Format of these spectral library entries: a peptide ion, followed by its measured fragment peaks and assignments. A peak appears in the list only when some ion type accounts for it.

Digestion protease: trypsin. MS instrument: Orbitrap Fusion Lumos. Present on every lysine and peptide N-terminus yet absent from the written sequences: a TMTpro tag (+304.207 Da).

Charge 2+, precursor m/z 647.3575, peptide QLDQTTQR
    (212.103,15) (QT-H2O internal)
    (230.113,39) (QT internal)
    (244.092,15) (DQ internal)
    (286.151,86) (y2-NH3)
    (303.177,43) (y2)
    (305.214,39) (whole tag)
    (387.198,50) (y3-NH3)
    (404.224,45) (y3)
    (405.277,46) (a1)
    (433.273,213) (b1)
    (487.267,47) (y4-H2O)
    (488.248,18) (y4-NH3)
    (505.273,45) (y4)
    (518.362,23) (a2)
    (546.355,98) (b2)
    (615.320,101) (y5-H2O)
    (616.301,75) (y5-NH3)
    (633.330,1000) (y5)
    (638.350,84) (precursor-H2O^2)
    (638.845,88) (precursor-NH3^2)
    (661.383,420) (b3)
    (731.331,32) (y6-NH3)
    (748.357,91) (y6)
    (761.447,30) (a4)
    (789.441,154) (b4)
    (861.441,143) (y7)
    (872.480,37) (b5-H2O)
    (890.488,74) (b5)
    (973.530,38) (b6-H2O)
    (991.536,62) (b6)
Est. probability: 0.99

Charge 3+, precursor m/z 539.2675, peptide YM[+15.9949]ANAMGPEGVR
    (175.119,102) (y1)
    (279.155,99) (y5^2)
    (284.124,46) (GPE internal)
    (305.214,71) (whole tag)
    (331.208,206) (y3)
    (440.282,95) (a1)
    (460.251,115) (y4)
    (468.277,751) (b1)
    (551.313,83) (b2-CH4SO)
    (557.303,265) (y5)
    (596.315,22) (y6-H2O)
    (597.297,89) (b2-H2O)
    (614.324,1000) (y6)
    (615.313,562) (b2)
    (622.351,32) (b3-CH4SO)
    (658.357,54) (a3)
    (686.349,181) (b3)
    (736.394,79) (b4-CH4SO)
    (745.365,448) (y7)
    (800.392,129) (b4)
    (807.430,56) (b5-CH4SO)
    (816.401,207) (y8)
    (843.433,22) (a5)
    (871.429,82) (b5)
    (930.442,53) (y9)
    (1001.481,29) (y10)
Est. probability: 0.99

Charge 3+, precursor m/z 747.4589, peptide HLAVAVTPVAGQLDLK
    (268.164,84) (PVA internal)
    (278.182,176) (b2^2)
    (298.176,97) (VTP internal)
    (305.214,434) (whole tag)
    (313.700,403) (b3^2)
    (363.234,475) (b4^2)
    (398.754,554) (b5^2)
    (442.271,249) (b1)
    (448.285,98) (b6^2)
    (451.319,1000) (y1)
    (489.806,143) (b7-H2O^2)
    (498.811,128) (b7^2)
    (547.339,117) (b8^2)
    (555.359,175) (b2)
    (564.401,253) (y2)
    (626.393,260) (b3)
    (679.431,303) (y3)
    (725.462,196) (b4)
    (792.514,190) (y4)
    (796.503,197) (b5)
    (895.566,132) (b6)
    (978.601,175) (b7-H2O)
    (996.617,72) (b7)
Est. probability: 0.99

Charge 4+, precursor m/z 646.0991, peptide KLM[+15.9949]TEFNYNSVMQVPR
    (120.081,236) (immonium F)
    (136.075,306) (immonium Y)
    (231.098,57) (TE internal)
    (255.145,163) (y2-NH3)
    (260.106,81) (MQ internal)
    (262.117,77) (FN internal)
    (272.171,293) (y2)
    (278.113,62) (NY internal)
    (305.214,112) (whole tag)
    (354.213,53) (y3-NH3)
    (369.261,152) (b1^2)
    (371.240,129) (y3)
    (425.803,255) (b2^2)
    (499.298,166) (y4)
    (499.324,144) (b3^2)
    (549.843,211) (b4^2)
    (614.366,525) (b5^2)
    (630.339,1000) (y5)
    (687.901,221) (b6^2)
    (729.406,268) (y6)
    (744.919,513) (b7^2)
    (816.439,420) (y7)
    (826.453,110) (b8^2)
    (883.473,63) (b9^2)
    (912.472,60) (y8-H2O)
    (913.456,78) (y8-NH3)
    (917.991,53) (b10-H2O^2)
    (918.483,101) (b10-NH3^2)
    (930.479,339) (y8)
Est. probability: 0.99